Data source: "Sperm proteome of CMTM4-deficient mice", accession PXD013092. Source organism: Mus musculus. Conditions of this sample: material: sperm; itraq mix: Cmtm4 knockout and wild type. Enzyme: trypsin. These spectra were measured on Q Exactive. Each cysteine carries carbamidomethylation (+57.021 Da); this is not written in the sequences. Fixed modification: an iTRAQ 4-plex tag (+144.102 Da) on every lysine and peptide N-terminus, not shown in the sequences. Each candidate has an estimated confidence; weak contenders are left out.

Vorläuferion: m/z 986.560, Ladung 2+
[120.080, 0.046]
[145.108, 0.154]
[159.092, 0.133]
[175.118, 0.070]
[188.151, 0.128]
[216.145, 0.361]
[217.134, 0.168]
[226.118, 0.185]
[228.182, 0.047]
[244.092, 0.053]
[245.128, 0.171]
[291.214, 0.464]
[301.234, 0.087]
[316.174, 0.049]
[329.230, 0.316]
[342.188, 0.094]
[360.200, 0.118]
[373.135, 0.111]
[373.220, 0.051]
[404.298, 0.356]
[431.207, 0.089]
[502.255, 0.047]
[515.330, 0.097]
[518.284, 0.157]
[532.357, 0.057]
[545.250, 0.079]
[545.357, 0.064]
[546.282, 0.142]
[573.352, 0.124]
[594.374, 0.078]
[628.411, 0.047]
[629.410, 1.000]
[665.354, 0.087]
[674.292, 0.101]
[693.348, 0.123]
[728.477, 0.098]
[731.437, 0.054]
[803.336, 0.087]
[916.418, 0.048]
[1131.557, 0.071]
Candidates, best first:
  ALPFWNEEIVPQIK, probability 99%
Calculated mass: 1971.1073 Da
Organism: Mus musculus
Neutral mass: 1971.105 Da
Residues the ladder does not order: P3-F4, W5-E8
Peaks accounted for:
  120.080 Imm-F
  145.108 tag ion
  159.092 Imm-W
  188.151 a1
  216.145 b1
  217.134 int(PF-CO)
  226.118 int(PQ)
  244.092 int(NE)
  245.128 int(PF)
  291.214 y1
  301.234 a2
  329.230 b2
  373.135 int(NEE)
  404.298 y2
  431.207 int(PFW)
  515.330 y3-NH3
  532.357 y3
  545.250 int(PFWN)
  545.357 a4
  573.352 b4
  629.410 y4
  674.292 int(PFWNE)
  728.477 y5
  803.336 int(PFWNEE)
  1131.557 b8